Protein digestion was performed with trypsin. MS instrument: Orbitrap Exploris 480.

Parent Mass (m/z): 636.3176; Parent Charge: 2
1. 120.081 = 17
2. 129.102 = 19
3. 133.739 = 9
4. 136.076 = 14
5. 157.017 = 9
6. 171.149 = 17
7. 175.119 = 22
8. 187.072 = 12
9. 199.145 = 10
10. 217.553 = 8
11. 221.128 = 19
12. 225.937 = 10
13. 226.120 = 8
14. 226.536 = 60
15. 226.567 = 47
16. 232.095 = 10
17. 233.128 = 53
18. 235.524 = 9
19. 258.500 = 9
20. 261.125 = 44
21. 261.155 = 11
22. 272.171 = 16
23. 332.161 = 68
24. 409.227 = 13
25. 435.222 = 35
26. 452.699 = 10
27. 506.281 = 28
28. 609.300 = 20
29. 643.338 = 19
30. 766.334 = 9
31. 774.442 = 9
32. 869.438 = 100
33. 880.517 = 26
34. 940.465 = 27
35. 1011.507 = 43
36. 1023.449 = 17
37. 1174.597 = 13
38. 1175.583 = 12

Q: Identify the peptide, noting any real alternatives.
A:
  PYAAPEHPHPR	99%

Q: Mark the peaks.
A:
869.44 y7
332.16 b3
233.13 a2
261.13 b2
1011.51 y9
435.22 y7(2+)
506.28 y4
940.47 y8
175.12 y1
643.34 y5
272.17 y2
136.08 immonium Y
409.23 y3
1174.60 y10